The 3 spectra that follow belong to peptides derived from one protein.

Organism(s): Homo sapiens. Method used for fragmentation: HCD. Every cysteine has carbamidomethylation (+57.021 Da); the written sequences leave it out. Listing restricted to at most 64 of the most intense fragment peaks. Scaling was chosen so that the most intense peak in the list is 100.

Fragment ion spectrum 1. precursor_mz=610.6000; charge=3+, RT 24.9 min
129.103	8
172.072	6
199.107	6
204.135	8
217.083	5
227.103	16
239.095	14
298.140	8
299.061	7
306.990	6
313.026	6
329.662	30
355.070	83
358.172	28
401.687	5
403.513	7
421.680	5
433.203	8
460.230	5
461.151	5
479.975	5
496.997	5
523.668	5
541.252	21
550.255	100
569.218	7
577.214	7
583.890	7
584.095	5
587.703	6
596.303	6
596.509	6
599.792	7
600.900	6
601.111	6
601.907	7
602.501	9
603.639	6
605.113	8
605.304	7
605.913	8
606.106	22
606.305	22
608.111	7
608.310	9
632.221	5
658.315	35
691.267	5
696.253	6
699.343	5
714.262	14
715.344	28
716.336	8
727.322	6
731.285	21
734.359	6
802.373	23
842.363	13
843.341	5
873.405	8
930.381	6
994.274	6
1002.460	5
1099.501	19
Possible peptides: {"GNDSEEVPEASGPQNDGK": "99%"}
What each peak is: y2 = 204.135, y4 = 433.203, y6 = 658.315, y6^2 = 329.662, y7 = 715.344, y7^2 = 358.172, y8 = 802.373, y8^2 = 401.687, y9 = 873.405, y10 = 1002.460, y11 = 1099.501, y11^2 = 550.255, y12^2 = 599.792, b2 = 172.072, b6 = 632.221, b7 = 731.285, y1-H2O = 129.103, y11-H2O^2 = 541.252, b7-NH3 = 714.262, int PE-CO = 199.107, int SE = 217.083, int PE = 227.103, int PEA = 298.140, int DSEE = 461.151

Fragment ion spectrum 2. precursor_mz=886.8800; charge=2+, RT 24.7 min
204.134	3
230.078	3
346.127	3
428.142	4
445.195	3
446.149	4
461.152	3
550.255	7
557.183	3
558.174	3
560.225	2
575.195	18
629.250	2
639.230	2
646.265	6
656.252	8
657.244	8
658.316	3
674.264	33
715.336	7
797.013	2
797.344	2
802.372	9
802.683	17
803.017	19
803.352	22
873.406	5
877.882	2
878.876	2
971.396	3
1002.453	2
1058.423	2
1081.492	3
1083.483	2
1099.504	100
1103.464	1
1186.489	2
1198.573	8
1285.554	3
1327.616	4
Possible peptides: {"NDSEEVPEASGPQNDGK": "99%"}
What each peak is: y2 = 204.134, y6 = 658.316, y7 = 715.336, y8 = 802.372, y9 = 873.406, y10 = 1002.453, y11 = 1099.504, y11^2 = 550.255, y12 = 1198.573, y13 = 1327.616, b2 = 230.078, b4 = 446.149, b5 = 575.195, b6 = 674.264, b9 = 971.396, b10 = 1058.423, y11-H2O = 1081.492, b4-H2O = 428.142, b5-H2O = 557.183, b5-NH3 = 558.174, b6-H2O = 656.252, a6 = 646.265, precursor-H2O^2 = 877.882, int SEE = 346.127, int SEEV = 445.195, int DSEE = 461.152

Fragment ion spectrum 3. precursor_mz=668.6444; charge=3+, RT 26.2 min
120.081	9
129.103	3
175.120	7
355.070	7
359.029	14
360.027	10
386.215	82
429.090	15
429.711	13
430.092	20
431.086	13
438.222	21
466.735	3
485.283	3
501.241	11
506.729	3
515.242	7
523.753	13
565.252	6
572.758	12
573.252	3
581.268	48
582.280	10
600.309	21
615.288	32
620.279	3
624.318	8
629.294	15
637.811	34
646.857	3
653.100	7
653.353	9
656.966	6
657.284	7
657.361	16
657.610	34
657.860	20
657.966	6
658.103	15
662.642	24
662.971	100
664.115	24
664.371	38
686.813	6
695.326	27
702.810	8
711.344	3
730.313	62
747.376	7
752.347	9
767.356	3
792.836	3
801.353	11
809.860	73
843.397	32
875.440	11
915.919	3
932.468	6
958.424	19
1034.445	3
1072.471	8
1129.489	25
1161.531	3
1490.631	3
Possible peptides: {"KRAEDFQGNDLDNDPNR": "99%"}
What each peak is: y1 = 175.120, y3 = 386.215, y4 = 501.241, y5 = 615.288, y6 = 730.313, y7 = 843.397, y8 = 958.424, y9 = 1072.471, y10 = 1129.489, y10^2 = 565.252, y12^2 = 702.810, b4 = 485.283, b5 = 600.309, b6 = 747.376, b7 = 875.440, b7^2 = 438.222, b8 = 932.468, b8^2 = 466.735, b9^2 = 523.753, b10 = 1161.531, b10^2 = 581.268, b11^2 = 637.811, b12^2 = 695.326, b13^2 = 752.347, b14^2 = 809.860, y11-H2O^2 = 620.279, b7-NH3^2 = 429.711, b9-NH3^2 = 515.242, b10-NH3^2 = 572.758, b11-NH3^2 = 629.294, b12-NH3^2 = 686.813, b14-NH3^2 = 801.353, precursor-H2O^3 = 662.642, precursor-NH3^3 = 662.971, imm F = 120.081

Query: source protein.
Protein SSX2 (SSX2, Q16385).

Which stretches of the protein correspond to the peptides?
KRAEDFQGNDLDNDPNR (74-90), GNDSEEVPEASGPQNDGK (120-137), NDSEEVPEASGPQNDGK (121-137).

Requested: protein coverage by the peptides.
Of the 188 residues in the protein, the peptides cover 35, or 19%.